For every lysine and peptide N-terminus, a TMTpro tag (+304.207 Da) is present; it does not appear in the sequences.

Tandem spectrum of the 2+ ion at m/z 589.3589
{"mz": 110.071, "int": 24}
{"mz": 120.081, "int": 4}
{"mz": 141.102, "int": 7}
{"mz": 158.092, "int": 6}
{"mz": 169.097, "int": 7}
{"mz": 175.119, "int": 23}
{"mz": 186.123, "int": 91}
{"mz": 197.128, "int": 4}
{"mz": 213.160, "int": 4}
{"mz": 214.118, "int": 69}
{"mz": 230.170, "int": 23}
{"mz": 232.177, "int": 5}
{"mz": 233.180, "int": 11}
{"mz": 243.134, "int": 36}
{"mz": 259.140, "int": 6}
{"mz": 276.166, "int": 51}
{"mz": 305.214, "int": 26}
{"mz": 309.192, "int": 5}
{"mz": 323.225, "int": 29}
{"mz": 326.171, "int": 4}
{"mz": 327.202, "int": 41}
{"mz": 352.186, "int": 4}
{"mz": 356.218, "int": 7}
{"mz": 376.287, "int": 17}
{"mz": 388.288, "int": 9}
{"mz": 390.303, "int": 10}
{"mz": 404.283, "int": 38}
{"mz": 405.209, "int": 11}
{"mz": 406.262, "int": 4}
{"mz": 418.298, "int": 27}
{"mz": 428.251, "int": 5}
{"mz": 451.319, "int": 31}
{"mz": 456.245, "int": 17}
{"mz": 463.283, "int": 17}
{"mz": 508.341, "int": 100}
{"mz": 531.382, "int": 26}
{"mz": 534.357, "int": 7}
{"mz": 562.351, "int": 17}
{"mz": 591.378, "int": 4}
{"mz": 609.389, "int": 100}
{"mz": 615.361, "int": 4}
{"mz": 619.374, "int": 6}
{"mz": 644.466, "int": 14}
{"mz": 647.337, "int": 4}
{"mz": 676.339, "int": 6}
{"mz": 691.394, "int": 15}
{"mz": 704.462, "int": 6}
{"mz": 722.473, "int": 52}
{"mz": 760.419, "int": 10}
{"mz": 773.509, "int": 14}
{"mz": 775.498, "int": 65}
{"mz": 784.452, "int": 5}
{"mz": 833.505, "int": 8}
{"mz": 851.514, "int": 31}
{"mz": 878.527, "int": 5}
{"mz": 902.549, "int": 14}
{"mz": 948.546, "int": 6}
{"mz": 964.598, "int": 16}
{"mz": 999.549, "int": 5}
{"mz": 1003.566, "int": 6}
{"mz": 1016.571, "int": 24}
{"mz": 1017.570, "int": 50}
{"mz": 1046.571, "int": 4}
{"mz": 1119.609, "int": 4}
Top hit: LIIEETR, firm
Formula: C46[13C]7H93N11[15N]2O16
Theoretical neutral mass: 1176.7039 Da
Precursor mass error: -0.5 ppm
Intensity explained: 19%
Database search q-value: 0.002
From protein: Rho guanine nucleotide exchange factor 6 (Arhgef6, Q8K4I3)
Position in protein: 691-697
Measured neutral mass: 1176.703 Da
Interpreted peaks: y2 at 276.166, b1 at 418.298, cleaved tag at 305.214, b2 at 531.382, y1 at 175.119, b5 at 902.549, b3 at 644.466, b4 at 773.509, y3 at 405.209, y6 at 760.419, a1 at 390.303, y2-NH3 at 259.140, y1-NH3 at 158.092, y5 at 647.337

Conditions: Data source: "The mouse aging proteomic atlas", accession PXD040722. The sample was taken from Mus musculus. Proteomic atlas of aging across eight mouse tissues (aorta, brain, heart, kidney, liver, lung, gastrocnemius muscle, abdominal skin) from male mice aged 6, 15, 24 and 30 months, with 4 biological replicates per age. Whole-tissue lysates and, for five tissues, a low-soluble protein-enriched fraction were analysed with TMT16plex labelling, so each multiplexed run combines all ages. Digestion: trypsin. Instrument of acquisition: Orbitrap Fusion Lumos.